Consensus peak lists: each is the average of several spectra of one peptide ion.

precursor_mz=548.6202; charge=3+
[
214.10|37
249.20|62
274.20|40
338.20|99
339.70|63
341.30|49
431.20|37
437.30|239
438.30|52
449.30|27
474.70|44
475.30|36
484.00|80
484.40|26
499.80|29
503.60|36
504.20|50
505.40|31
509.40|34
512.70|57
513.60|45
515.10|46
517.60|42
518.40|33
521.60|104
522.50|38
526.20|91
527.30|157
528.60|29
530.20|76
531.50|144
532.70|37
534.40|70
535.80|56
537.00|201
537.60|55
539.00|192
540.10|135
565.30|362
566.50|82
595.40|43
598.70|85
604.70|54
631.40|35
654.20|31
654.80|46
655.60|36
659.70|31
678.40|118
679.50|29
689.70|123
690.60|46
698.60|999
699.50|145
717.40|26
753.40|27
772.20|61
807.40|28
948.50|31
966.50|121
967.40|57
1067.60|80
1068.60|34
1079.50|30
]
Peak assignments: 338.20 is y2 +YR, 437.30 is y3 +V, 565.30 is y4 +Q, 678.40 is y5 +I, 339.70 is y5++, 807.40 is y6 +E, 1067.60 is y8 +PY, 534.40 is y8++, 598.70 is y9++ +K, 698.60 is y11++ +SI, 249.20 is b2 +TM[Oxidation], 449.30 is b4 +SI, 966.50 is b8, 1079.50 is b9 +I, 948.50 is b8-H2O, 531.50 is b9-H2O++, 438.30 is y3 isotope, 679.50 is y5 isotope, 967.40 is b8 isotope, 1068.60 is y8 isotope
Potential peptides:
* TM[Oxidation]SIKPYEIQVYR - very strong
Elemental formula: C74H118N18O22S | Calculated monoisotopic mass: 1642.8389 Da | Explained intensity: 50% | Bonds covered: 8 of 12 | Protein: Endoplasmic reticulum transmembrane helix translocase (cta4, O14072) | Location: 248-260

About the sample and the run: The sample was taken from Schizosaccharomyces pombe. The data were collected using CID fragmentation. Fragment tolerance: 0.5 m/z.